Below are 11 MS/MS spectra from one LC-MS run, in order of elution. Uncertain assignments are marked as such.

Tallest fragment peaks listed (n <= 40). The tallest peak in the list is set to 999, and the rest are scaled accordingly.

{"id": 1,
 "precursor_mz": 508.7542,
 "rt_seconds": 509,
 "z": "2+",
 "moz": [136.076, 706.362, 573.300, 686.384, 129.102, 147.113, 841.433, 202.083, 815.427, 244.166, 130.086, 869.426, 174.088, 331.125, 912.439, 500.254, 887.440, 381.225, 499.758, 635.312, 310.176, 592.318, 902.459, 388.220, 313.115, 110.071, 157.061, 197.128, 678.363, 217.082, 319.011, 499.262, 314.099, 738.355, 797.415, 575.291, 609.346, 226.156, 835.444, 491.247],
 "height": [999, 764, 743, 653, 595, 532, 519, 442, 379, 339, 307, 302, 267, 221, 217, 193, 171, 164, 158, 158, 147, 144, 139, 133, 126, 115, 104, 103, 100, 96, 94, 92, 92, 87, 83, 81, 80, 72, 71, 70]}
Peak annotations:
y1+ +K	147.11
y2+ +P	244.17
y4+ +GS	388.22
y6+ +GQ	573.30
y7+ +L	686.38
y8+ +E	815.43
y9+ +S	902.46
b2+ +NS	202.08
b3+ +E	331.13
y1-H2O+	129.10
y1-NH3+	130.09
y2-H2O+	226.16
y8-H2O+	797.42
b3-H2O+	313.12
b3-NH3+	314.10
a2+	174.09
internal-SE	217.08
Proposed sequence: NSELGQGSPK
Certainty: firm, 99%
Could also be: none
Modifications: none
Calculated monoisotopic mass: 1015.4934 Da
Precursor mass error: +0.4 ppm
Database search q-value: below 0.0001

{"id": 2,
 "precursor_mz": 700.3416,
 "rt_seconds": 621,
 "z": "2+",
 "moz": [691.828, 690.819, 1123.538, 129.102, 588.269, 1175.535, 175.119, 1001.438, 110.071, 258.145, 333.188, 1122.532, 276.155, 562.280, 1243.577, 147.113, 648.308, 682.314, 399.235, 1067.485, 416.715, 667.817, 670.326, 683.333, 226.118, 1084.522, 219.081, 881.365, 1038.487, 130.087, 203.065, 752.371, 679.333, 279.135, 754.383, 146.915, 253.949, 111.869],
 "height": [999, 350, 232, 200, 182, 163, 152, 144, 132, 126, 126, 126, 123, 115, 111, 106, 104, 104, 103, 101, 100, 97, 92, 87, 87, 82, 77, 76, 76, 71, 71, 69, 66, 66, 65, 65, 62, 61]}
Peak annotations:
y1+ +R	175.12
y3+ +SA	333.19
y5+ +WE	648.31
y8+ +HSE	1001.44
y10+ +LE	1243.58
b3+ +RLE	399.24
b6+ +HSE	752.37
b8+ +WE	1067.49
prec-NH3++	691.83
Imm-H	110.07
Proposed sequence: RLEHSEWESAR
Certainty: firm, 99%
Could also be: none
Modifications: none
Calculated monoisotopic mass: 1398.6640 Da
Precursor mass error: +3.3 ppm
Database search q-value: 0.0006

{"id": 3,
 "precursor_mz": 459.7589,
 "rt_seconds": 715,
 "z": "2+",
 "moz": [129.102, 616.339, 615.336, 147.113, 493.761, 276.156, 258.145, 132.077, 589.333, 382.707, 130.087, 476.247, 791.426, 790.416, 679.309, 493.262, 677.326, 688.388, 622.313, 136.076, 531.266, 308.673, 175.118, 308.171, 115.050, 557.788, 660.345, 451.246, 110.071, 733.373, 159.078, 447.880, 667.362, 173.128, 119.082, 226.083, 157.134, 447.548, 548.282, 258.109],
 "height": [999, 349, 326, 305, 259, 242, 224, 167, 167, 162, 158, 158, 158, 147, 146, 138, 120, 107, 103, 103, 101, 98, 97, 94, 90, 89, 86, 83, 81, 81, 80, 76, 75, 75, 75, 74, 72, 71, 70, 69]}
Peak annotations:
y1+ +K	147.11
y2+ +E	276.16
y5+ +LC[+57.0215]Q	677.33
y6+ +L	790.42
y1-H2O+	129.10
y1-NH3+	130.09
y2-H2O+	258.15
prec-NH3++	451.25
Proposed sequence: KLLC[+57.0215]QEK
Certainty: fair, 80%
Could also be: anything else [speculative, 20%]

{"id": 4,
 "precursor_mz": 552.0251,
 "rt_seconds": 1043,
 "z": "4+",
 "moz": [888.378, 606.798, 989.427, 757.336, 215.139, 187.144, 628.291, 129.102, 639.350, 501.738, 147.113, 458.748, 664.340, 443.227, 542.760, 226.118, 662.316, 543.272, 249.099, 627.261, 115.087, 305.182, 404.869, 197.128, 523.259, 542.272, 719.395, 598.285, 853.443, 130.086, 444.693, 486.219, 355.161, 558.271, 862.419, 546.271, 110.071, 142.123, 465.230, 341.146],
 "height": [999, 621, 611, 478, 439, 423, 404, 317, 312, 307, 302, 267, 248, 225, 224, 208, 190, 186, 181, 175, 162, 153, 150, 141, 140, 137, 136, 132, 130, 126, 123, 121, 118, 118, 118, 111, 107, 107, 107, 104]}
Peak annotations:
y1+ +K	147.11
y10++	558.27
y11++ +P	606.80
y11+++	404.87
b7+	639.35
y1-H2O+	129.10
y1-NH3+	130.09
y5-NH3+	598.29
y12-H2O++	662.32
internal-PQE	355.16
Imm-H	110.07
Proposed sequence: LPGVGSQPQEPGLENSHHGHK
Certainty: tentative, 60%
Could also be: anything else [tentative, 40%]

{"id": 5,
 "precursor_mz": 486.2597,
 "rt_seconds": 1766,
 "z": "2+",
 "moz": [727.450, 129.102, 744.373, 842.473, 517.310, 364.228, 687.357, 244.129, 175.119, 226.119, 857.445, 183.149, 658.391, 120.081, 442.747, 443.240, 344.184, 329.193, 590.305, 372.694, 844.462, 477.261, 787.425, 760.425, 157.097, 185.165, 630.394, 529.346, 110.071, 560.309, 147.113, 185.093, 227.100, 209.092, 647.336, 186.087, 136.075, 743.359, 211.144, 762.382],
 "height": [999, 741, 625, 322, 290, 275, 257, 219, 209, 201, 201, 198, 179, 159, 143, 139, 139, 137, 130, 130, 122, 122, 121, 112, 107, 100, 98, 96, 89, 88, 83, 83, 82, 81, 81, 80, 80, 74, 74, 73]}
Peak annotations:
y1+ +R	175.12
y3+ +PG	329.19
y4+ +N	443.24
y5+ +F	590.31
y6+ +P	687.36
y6++	344.18
y7+ +G	744.37
y7++	372.69
Imm-F	120.08
Proposed sequence: AGVGPFNPGR
Certainty: firm, 99%
Could also be: none
Modifications: none
Calculated monoisotopic mass: 970.4985 Da
Precursor mass error: +6.6 ppm
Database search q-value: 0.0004
Probably mixed in: KDPLSALAR (2+), giving b2+ 244.13, y5+ 517.31, y6+ 630.39, y7+ 727.45, y8+ 842.47

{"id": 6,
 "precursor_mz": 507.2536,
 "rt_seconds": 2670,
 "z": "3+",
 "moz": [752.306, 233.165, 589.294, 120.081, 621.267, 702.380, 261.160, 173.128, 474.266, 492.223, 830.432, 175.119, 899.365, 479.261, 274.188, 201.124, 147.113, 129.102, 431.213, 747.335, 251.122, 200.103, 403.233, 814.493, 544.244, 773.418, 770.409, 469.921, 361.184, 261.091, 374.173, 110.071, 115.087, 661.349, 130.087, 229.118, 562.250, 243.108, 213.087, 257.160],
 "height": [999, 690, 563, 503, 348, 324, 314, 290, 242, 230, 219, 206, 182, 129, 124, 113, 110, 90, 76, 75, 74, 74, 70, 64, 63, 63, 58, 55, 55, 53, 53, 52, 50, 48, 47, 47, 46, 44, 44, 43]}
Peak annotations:
y1+ +R	175.12
y2+ +V	274.19
y3+ +E	403.23
y4+ +A	474.27
y5+ +D	589.29
y6+ +L	702.38
y7+ +A	773.42
y8+ +G	830.43
b2+ +TV	201.12
b4+ +ET	431.21
b5+ +M	562.25
b7+ +QG	747.34
y2-NH3+	257.16
b5-H2O+	544.24
a2+	173.13
Proposed sequence: TVETMQGALDAEVR
Certainty: firm, 99%
Could also be: none
Modifications: none
Calculated monoisotopic mass: 1518.7348 Da
Precursor mass error: +2.7 ppm
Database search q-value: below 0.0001
Probably mixed in: LFMEMADR (2+), giving b2+ 261.16, y3+ 361.18, y4+ 492.22, y5+ 621.27, y6+ 752.31

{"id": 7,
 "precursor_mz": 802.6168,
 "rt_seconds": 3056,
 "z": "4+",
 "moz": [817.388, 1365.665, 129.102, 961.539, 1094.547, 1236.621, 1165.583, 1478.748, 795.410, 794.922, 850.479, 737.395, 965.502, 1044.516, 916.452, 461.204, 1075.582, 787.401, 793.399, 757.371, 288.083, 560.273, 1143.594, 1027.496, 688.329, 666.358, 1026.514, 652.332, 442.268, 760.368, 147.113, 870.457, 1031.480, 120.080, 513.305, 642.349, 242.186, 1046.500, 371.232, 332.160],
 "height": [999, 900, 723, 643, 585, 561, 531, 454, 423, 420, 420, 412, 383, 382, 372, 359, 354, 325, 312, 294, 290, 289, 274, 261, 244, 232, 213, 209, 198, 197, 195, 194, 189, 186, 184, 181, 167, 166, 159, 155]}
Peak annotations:
y8+	1026.51
b9-NH3+	1046.50
Proposed sequence: ALQQHQHGYDSDEEVDSELGTWEHQLR
Certainty: tentative, 60%
Could also be: anything else [tentative, 40%]
Probably mixed in: SPFEVQVGPEAGMQK (2+), giving y1+ 147.11, b3+ 332.16, b4+ 461.20, b5+ 560.27, b6+ 688.33, y7+ 760.37, b7+ 787.40, y8+ 817.39, y9+ 916.45, y10+ 1044.52

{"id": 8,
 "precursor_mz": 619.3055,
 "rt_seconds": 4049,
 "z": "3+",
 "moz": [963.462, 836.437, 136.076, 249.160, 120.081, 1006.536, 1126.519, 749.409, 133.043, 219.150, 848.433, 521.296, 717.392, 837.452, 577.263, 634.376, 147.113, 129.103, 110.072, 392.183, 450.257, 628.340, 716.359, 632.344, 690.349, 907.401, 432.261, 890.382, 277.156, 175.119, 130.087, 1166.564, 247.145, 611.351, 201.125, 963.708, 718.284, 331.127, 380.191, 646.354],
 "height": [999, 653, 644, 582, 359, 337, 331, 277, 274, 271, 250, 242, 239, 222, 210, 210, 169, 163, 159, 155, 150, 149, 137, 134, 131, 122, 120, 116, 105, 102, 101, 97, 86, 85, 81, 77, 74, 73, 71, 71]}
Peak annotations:
y1+ +K	147.11
y4+ +TTT	450.26
y5+ +A	521.30
y6+ +L	634.38
y7+ +D	749.41
y8+ +S	836.44
y10+ +GL	1006.54
y11+ +C[+57.0215]	1166.56
b2+ +VF	247.15
b5+ +SEN	577.26
b6+ +L	690.35
b8+ +C[+57.0215]G	907.40
y1-H2O+	129.10
y1-NH3+	130.09
b8-NH3+	890.38
a2+	219.15
internal-SEN	331.13
Imm-F	120.08
Imm-C(cam)	133.04
Proposed sequence: VFSENLC[+57.0215]GLSDLATTTK
Certainty: good, 90%
Could also be: none
Modifications: carbamidomethylation on C7
Calculated monoisotopic mass: 1854.9033 Da
Precursor mass error: -4.7 ppm
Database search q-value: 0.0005

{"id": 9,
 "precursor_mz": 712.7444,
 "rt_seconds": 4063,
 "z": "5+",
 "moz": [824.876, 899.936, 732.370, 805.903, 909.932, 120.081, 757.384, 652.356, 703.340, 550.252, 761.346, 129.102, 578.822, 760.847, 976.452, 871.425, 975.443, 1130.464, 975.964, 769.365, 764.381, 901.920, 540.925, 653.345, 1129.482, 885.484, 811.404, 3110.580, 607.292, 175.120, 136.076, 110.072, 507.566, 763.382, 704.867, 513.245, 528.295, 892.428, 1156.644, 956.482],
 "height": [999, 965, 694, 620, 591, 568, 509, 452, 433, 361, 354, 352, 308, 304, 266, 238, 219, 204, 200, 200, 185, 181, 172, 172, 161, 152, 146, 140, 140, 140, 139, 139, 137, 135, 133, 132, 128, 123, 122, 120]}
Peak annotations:
y1+ +R	175.12
y6+	757.38
y7+ +K	885.48
y9++ +GL	528.30
y10+ +T	1156.64
y10++	578.82
y11++ +F	652.36
y12++ +C[+57.0215]	732.37
y13++ +F	805.90
y14++ +M	871.43
y15++ +G	899.94
y16++ +I	956.48
b12++	703.34
b13++ +D	760.85
b13+++	507.57
b14++ +Q	824.88
b14+++	550.25
b16++ +IG	909.93
b17++ +M	975.44
Imm-H	110.07
Imm-F	120.08
b13++ M+1	761.35
Proposed sequence: KEGSSHNWQHITDQIGMFC[+57.0215]FTGLKPEQVER
Certainty: good, 90%
Could also be: none
Modifications: carbamidomethylation on C19
Calculated monoisotopic mass: 3558.6773 Da
Precursor mass error: +2.3 ppm
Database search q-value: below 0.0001

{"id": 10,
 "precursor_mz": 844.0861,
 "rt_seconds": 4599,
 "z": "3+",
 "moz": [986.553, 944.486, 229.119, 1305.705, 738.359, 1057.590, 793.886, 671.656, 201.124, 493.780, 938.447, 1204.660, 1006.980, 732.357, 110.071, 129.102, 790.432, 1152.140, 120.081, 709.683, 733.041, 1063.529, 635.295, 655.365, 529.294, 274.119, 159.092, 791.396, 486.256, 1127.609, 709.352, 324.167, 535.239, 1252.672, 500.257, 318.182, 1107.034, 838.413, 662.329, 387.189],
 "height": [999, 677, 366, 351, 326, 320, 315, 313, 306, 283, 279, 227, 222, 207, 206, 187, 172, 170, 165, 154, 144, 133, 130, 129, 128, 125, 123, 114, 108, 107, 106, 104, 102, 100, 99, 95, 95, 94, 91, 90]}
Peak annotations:
y2+ +WL	318.18
y5+ +HLS	655.37
y12++	793.89
b2+ +SI	201.12
b8+	944.49
b15++	938.45
b16++ +H	1006.98
b17++ +L	1063.53
b18++ +S	1107.03
prec-NH3+++	838.41
Imm-H	110.07
Imm-F	120.08
Imm-W	159.09
Proposed sequence: SIDRPFIDPQRYEEEHLSWL
Certainty: good, 90%
Could also be: none
Modifications: none
Calculated monoisotopic mass: 2529.2288 Da
Precursor mass error: +3.0 ppm
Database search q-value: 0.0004
Probably mixed in: VETGVLKPGM[+15.9949]VVTFAPVNVTTEVK (3+), giving b2+ 229.12, b4+ 387.19, b5+ 486.26, y7+ 790.43, y9+ 986.55, y10+ 1057.59, b11+ 1127.61, y11+ 1204.66, y12+ 1305.71

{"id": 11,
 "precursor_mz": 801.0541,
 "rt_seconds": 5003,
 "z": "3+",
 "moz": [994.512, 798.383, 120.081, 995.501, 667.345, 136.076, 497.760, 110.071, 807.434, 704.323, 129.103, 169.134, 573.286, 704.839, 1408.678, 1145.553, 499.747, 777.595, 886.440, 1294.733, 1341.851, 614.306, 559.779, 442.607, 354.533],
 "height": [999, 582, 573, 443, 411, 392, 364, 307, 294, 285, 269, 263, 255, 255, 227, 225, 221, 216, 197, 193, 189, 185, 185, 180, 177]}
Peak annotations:
y5+	667.35
y6+ +M	798.38
y8+ +PV	994.51
y8++	497.76
b8++	499.75
b9+ +F	1145.55
b9++	573.29
b11++ +FD	704.32
Imm-H	110.07
Imm-F	120.08
Imm-Y	136.08
Proposed sequence: KVNWHDFAFFDPVMYESLR
Certainty: good, 90%
Could also be: none
Modifications: none
Calculated monoisotopic mass: 2400.1361 Da
Precursor mass error: +1.8 ppm
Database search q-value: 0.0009

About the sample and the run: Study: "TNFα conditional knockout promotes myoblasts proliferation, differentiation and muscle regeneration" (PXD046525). The material is from Mus musculus. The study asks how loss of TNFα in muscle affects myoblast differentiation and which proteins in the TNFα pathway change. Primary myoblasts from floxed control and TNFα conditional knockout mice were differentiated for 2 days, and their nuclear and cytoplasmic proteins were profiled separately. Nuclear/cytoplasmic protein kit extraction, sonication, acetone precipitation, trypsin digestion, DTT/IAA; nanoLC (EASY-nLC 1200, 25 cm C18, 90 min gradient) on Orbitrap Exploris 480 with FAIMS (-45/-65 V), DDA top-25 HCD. Experimental condition: material: primary myoblasts; genotype: floxed control (Tnf flox); time: 2 days differentiation; extract: nuclear protein fraction. The protein sample was treated with trypsin for digestion. Spectra were acquired by HCD fragmentation; the instrument was Orbitrap Exploris 480.